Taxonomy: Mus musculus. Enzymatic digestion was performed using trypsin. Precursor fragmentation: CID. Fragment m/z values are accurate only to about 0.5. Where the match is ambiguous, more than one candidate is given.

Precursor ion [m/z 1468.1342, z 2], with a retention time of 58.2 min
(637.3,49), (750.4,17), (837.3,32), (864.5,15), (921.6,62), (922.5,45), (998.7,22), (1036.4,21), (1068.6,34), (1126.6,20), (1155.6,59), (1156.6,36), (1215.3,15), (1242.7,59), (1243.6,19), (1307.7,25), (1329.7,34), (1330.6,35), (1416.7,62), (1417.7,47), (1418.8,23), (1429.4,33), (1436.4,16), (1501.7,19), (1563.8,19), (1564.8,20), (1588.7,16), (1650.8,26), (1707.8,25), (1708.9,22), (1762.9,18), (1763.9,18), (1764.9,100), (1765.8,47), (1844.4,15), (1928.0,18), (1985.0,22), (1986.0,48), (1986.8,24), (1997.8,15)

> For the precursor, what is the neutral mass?
2934.254 Da [(m/z − 1.00728) × 2].

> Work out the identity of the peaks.
y7 at 637.3 | y8 at 750.4 | b9 at 837.3 | y10 at 864.5 | y11 at 921.6 | y11 M+1 at 922.5 | y12 at 1068.6 | y13 at 1155.6 | y13 M+1 at 1156.6 | y27^2+ at 1215.3 | y14 at 1242.7 | y14 M+1 at 1243.6 | y30^2+ at 1307.7 | y15 at 1329.7 | y15 M+1 at 1330.6 | y16 at 1416.7 | y16 M+1 at 1417.7 | b17-18 at 1501.7 | y17 at 1563.8 | y17 M+1 at 1564.8 | b18-18 at 1588.7 | y18 at 1650.8 | y19 at 1707.8 | y19 M+1 at 1708.9 | b20-18 at 1762.9 | b20-18 M+1 at 1763.9 | y20 at 1764.9 | y20 M+1 at 1765.8 | y21 at 1928.0 | y22 at 1985.0

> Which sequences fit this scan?
FSSGGAC[+57.0215]GIGGGYGGSFSSSSFGGGLGSGFGGR (very high)

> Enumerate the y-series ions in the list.
y7, y8, y10, y11, y12, y13, y14, y15, y16, y17, y18, y19, y20, y21, y22, y27 and y30.

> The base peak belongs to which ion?
The ion at m/z 1764.9 is y20, corresponding to the last 20 residues (GGSFSSSSFGGGLGSGFGGR), charge 1+.